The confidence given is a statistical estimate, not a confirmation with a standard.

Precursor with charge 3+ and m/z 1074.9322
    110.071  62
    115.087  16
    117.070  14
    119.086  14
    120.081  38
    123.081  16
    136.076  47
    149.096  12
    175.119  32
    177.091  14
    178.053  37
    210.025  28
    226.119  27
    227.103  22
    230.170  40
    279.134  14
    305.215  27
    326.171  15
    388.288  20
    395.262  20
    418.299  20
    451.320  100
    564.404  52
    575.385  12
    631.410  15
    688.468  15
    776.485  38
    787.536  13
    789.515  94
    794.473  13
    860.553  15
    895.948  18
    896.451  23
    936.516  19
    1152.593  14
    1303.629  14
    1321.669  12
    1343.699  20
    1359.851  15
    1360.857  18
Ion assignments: 451.320 y1 +K(+304.21) | 564.404 y2 +L | 776.485 y4 +PD | 936.516 y5 +C(+57.02) | 1152.593 y7 +SE | 575.385 b3 +AK(+304.21)A | 688.468 b4 +I | 787.536 b5 +V | 1359.851 b11 | 326.171 internal VPE | 305.215 intact tag | 1360.857 b11 M+1
Match: AK(+304.21)AIVTTASLVPEVESVASEC(+57.02)PDLK(+304.21) (strong)
Chemical formula: C129[13C]14H242N30[15N]4O46S; Theoretical neutral mass: 3221.7714 Da; Error: +1.0 ppm; Explained intensity: 32%; Bonds covered: 9 of 24; Protein match: Acyl-coenzyme A synthetase ACSM1, mitochondrial (Acsm1, Q91VA0); Residues: 155-179; Species: Mus musculus; Precursor neutral mass: 3221.775 Da

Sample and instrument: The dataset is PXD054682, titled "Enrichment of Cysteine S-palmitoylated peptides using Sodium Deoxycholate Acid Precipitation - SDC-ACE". The study covers Acyrthosiphon pisum and Mus musculus. Experimental condition: material: tissue membrane protein fraction (pooled TMT mix of six tissues); tmt channels: kidney, heart, brain, liver, brown adipose tissue, white adipose tissue (2 replicates each), tissue mixture; extract: SDC-ACE enriched de-palmitoylated peptides; method: TMTpro labelling, high pH RP fractionation, Orbitrap Exploris 480, HCD; fraction: high pH fraction 05. Peptides were produced with trypsin as the protease. The fragmentation method was HCD.